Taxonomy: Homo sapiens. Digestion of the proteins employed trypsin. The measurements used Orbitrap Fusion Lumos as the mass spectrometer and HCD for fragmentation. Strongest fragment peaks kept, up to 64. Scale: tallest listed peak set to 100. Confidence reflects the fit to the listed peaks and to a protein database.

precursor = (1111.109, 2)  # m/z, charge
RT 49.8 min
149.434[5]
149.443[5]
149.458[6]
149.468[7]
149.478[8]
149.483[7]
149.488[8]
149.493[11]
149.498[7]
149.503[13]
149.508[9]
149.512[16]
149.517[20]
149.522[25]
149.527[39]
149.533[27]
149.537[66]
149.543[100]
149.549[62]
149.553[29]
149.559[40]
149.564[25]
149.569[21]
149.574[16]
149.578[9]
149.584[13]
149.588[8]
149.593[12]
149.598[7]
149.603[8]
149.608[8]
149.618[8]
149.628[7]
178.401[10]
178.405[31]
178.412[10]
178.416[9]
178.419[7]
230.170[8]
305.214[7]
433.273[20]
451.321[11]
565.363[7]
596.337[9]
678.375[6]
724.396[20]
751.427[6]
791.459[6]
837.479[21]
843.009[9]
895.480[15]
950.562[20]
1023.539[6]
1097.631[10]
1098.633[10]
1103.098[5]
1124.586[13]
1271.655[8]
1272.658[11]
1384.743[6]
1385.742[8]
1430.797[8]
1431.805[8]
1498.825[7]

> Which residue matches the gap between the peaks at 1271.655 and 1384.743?
Delta = 113.088; match: leucine or isoleucine (L/I) (residue mass 113.084).

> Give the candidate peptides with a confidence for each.
[TMTpro]-QYQLLFTQGSGENK[TMTpro] (0.99)

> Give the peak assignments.
305.214 is whole tag, 433.273 is b1, 451.321 is y1, 565.363 is y2, 596.337 is b2, 724.396 is b3, 751.427 is y4, 837.479 is b4, 895.480 is y6, 950.562 is b5, 1023.539 is y7, 1097.631 is b6, 1098.633 is b6 isotope, 1124.586 is y8, 1271.655 is y9, 1272.658 is y9 isotope, 1384.743 is y10, 1385.742 is y10 isotope

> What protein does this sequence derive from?
Signal peptide peptidase (HM13, Q8TCT9), residues 137 to 150.

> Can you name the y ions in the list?
y1, y2, y4, y6, y7, y8, y9 and y10.

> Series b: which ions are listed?
b1, b2, b3, b4, b5 and b6.